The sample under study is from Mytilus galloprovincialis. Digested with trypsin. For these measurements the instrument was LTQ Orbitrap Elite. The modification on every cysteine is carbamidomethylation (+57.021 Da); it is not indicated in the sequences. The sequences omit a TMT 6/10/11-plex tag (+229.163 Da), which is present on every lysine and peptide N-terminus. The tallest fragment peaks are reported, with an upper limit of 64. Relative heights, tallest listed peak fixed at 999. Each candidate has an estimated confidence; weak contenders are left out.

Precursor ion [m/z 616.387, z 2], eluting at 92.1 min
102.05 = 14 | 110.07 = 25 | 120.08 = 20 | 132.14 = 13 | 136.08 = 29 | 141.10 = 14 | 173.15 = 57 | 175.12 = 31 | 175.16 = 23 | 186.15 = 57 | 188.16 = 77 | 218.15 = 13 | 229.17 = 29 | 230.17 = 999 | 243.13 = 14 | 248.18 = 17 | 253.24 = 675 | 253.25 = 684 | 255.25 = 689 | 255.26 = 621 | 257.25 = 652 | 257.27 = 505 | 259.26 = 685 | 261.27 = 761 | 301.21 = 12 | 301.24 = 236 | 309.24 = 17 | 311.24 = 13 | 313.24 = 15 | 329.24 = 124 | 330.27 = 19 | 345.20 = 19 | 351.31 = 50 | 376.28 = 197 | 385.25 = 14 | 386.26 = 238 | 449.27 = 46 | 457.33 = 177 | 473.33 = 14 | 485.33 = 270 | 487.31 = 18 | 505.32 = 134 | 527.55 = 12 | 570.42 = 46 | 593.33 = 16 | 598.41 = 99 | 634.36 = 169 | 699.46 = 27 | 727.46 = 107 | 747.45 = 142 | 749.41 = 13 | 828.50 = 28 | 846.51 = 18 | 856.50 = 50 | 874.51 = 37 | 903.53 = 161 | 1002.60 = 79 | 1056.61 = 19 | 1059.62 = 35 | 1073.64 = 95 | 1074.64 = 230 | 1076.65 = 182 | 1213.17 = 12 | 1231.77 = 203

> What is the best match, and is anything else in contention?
{"VGVIEEK": 0.99}

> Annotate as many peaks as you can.
* 376.28 = y1 +K
* 505.32 = y2 +E
* 634.36 = y3 +E
* 747.45 = y4 +I
* 846.51 = y5 +V
* 903.53 = y6 +G
* 329.24 = b1 +V
* 386.26 = b2 +G
* 485.33 = b3 +V
* 598.41 = b4 +I
* 727.46 = b5 +E
* 856.50 = b6 +E
* 487.31 = y2-H2O
* 828.50 = y5-H2O
* 301.24 = a1
* 457.33 = a3
* 570.42 = a4
* 699.46 = a5
* 1231.77 = p
* 102.05 = immonium E
* 230.17 = cleaved tag

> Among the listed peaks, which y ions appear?
y1, y2, y3, y4, y5 and y6.

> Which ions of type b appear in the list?
b1, b2, b3, b4, b5 and b6.

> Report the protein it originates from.
Fibronectin type-III domain-containing protein (MGAL_10B086649, A0A8B6EYU0), residues 230 to 236 (not unique: other genes encoding it, 2).